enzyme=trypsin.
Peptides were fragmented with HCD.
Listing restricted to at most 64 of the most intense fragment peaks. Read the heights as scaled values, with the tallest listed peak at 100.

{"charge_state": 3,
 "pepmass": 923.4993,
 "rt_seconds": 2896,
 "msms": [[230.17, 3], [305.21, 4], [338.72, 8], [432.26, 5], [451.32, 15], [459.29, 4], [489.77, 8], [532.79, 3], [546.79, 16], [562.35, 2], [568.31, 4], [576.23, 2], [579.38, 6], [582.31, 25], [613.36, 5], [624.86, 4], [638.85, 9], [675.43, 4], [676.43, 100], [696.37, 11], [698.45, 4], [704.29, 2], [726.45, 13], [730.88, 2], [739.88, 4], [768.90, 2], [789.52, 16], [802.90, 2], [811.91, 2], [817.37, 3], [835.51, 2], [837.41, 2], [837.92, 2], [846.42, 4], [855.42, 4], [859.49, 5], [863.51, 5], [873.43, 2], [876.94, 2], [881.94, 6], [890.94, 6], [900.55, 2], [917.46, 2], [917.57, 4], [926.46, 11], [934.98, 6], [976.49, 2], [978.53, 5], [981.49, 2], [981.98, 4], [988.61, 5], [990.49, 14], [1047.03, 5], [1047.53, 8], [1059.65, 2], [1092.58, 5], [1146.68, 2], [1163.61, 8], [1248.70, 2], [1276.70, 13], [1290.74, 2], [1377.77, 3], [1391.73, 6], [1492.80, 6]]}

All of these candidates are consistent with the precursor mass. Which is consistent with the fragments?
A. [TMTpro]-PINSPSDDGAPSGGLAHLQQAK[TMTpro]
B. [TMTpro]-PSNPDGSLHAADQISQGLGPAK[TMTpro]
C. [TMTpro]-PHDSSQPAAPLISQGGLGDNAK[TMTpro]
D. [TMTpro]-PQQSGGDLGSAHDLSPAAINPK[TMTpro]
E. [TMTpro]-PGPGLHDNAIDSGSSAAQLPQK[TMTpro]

Best fit: E

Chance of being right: 0.99
Labelled peaks: intact tag (305.21), y3²⁺ (338.72), b6²⁺ (432.26), y1 (451.32), b2 (459.29), b7²⁺ (489.77), b8²⁺ (546.79), y2-NH3 (562.35), y2 (579.38), b9²⁺ (582.31), b4 (613.36), b10²⁺ (638.85), y3 (676.43), b11²⁺ (696.37), a5 (698.45), b5 (726.45), b12-H2O²⁺ (730.88), b12²⁺ (739.88), y4 (789.52), b14-H2O²⁺ (802.90), b14²⁺ (811.91), a6 (835.51), b15-H2O²⁺ (846.42), b15²⁺ (855.42), b6 (863.51), b16-H2O²⁺ (881.94), b16²⁺ (890.94), y5-NH3 (900.55), b17-H2O²⁺ (917.46), y5 (917.57), b17²⁺ (926.46), b7 (978.53), b18-H2O²⁺ (981.49), b18-NH3²⁺ (981.98), y6 (988.61), b18²⁺ (990.49), b19²⁺ (1047.03), b19²⁺ isotope (1047.53), y7 (1059.65), b8 (1092.58), y8 (1146.68), b9 (1163.61), a10 (1248.70), b10 (1276.70), y10 (1290.74), y11 (1377.77), b11 (1391.73), y12 (1492.80)